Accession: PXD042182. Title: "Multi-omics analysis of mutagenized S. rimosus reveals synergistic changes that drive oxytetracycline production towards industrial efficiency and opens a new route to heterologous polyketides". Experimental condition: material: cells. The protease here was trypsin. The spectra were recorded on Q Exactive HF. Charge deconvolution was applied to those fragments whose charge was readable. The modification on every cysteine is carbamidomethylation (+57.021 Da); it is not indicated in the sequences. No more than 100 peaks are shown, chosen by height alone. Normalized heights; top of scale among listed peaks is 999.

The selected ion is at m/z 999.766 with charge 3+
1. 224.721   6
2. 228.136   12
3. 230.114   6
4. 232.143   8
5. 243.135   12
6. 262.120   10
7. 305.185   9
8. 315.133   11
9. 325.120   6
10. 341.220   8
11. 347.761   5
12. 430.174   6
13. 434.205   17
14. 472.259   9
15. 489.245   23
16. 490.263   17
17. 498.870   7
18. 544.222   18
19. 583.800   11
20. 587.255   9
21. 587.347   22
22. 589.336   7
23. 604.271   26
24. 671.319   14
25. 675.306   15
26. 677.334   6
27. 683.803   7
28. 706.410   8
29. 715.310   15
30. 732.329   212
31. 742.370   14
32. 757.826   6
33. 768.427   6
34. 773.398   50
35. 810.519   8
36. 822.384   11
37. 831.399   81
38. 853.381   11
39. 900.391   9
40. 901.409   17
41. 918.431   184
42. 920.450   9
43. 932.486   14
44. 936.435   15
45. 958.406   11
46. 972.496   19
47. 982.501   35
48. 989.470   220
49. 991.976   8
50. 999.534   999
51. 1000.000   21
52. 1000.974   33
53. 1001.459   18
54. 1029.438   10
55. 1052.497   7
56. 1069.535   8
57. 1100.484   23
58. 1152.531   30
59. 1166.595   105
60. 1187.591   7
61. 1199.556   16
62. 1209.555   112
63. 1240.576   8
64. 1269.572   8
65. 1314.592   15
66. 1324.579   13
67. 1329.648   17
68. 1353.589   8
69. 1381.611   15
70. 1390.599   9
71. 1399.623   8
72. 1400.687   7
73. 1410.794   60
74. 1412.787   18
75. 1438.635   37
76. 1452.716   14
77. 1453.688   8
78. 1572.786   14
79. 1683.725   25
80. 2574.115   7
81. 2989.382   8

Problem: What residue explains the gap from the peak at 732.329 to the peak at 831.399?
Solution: Peak-to-peak difference 99.070; matches valine (V), residue mass 99.068.

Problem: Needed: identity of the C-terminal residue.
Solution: The residue is glutamine (Q).

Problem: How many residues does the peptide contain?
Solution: 33 residues long.

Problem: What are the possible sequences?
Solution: AEGGFGSTGGHAAVDGSTGGN(+0.98)GYASVGADREGQ
Conf.: 99%

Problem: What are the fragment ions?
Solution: 228.136 VGA internal; 230.114 a3; 262.120 GGF internal; 315.133 b4; 489.245 y4; 587.255 y5-NH3; 604.271 y5; 675.306 y6; 715.310 y7-NH3; 732.329 y7; 831.399 y8; 901.409 y9-NH3; 918.431 y9; 958.406 b11; 989.470 y10; 1029.438 b12; 1100.484 b13; 1152.531 y11; 1199.556 b14; 1209.555 y12; 1314.592 b15; 1324.579 y13; 1353.589 b16-H2O; 1381.611 y14; 1390.599 y31-NH3(2+); 1438.635 y15; 1683.725 y18

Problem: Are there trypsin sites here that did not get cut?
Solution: 1, located after R30.